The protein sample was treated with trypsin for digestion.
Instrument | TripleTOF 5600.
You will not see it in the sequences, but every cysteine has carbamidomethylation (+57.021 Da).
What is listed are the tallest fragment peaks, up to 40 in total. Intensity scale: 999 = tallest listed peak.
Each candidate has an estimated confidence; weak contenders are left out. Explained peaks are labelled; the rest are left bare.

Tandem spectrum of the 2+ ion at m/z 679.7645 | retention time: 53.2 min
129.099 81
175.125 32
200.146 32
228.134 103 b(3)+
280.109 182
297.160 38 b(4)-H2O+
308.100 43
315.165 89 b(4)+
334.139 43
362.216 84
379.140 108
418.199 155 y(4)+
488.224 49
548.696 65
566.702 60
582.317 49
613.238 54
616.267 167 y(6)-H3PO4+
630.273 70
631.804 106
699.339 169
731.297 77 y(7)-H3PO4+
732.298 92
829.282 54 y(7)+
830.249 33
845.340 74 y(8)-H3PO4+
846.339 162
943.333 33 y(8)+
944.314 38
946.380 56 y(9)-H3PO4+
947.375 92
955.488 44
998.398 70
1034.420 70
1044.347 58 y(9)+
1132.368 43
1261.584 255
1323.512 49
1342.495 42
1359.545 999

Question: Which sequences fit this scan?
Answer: GGLSTNDES(ph)GGER
Probability: 99%

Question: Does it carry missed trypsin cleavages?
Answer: No missed cleavages.